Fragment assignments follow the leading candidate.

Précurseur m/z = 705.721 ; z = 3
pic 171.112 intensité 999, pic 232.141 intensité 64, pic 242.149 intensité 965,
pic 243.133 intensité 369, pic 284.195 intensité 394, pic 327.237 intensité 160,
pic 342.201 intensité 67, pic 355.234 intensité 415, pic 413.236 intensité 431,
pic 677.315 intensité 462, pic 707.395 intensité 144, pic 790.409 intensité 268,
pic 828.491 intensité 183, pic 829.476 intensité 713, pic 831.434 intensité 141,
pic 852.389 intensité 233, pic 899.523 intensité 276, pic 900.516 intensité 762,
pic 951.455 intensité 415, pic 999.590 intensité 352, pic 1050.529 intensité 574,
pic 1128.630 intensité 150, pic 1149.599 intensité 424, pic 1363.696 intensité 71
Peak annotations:
852.389,y8
951.455,y9
1050.529,y10
1149.599,y11
1363.696,y13
831.434,y17^2
171.112,b2
242.149,b3
355.234,b4
327.237,a4
284.195,internal-ALV
413.236,internal-VDVV
Ranking:
* VAALVAAGVDVVVVDTAHGHSK, 0.90
Modified residues: none
Chemical formula: C93H155N27O29
Monoisotopic mass: 2114.1484 Da
Bond coverage: 9 of 21
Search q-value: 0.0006
Protein match: Inosine-5'-monophosphate dehydrogenase (guaB, Q88P22)
Protein positions: 233-254
Organism: Pseudomonas putida
Precursor neutral mass: 2114.141 Da
Residues whose order the peaks leave open: V1-A2, A6-V9, D10-V11, D15-K22

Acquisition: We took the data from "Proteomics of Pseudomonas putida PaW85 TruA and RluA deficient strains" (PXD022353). The analysed material came from Pseudomonas putida KT2440. Recorded for this sample: strain: PaW85 (KT2440 isogenic); material: whole cells; genotype: rluA deletion; medium: M9 glucose + casamino acids; time: mid-log phase. Proteins were subjected to digestion with trypsin. Data were collected on LTQ Orbitrap XL.